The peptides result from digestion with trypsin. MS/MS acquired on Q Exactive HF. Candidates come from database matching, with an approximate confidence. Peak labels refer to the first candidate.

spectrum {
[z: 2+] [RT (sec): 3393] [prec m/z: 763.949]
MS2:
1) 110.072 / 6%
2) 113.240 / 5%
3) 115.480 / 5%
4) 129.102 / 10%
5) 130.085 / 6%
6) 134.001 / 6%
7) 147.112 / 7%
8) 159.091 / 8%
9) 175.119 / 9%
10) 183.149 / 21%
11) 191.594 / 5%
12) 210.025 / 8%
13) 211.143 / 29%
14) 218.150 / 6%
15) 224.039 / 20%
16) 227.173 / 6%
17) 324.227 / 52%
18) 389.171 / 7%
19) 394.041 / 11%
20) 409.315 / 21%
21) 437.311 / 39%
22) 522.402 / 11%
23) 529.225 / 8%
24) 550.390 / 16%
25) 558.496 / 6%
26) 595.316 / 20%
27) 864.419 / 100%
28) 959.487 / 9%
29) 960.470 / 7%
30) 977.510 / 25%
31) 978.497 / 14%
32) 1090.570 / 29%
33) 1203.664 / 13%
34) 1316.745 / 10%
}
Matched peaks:
m/z 175.119: y_1 +R
m/z 595.316: y_5
m/z 864.419: y_8 +PGD
m/z 977.510: y_9 +L
m/z 1090.570: y_10 +L
m/z 1203.664: y_11 +L
m/z 1316.745: y_12 +L
m/z 211.143: b_2 +IP
m/z 324.227: b_3 +L
m/z 437.311: b_4 +L
m/z 550.390: b_5 +L
m/z 959.487: y_9-H2O
m/z 960.470: y_9-NH3
m/z 183.149: a_2
m/z 409.315: a_4
m/z 522.402: a_5
m/z 227.173: LL internal
Putative IDs:
  IPLLLLPGDVYASR - very strong
PTMs: none; Intensity explained: 75%; Cleavages seen: 7 of 13; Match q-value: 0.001; Order taken from the database: I1-P2, P7-D9, V10-S13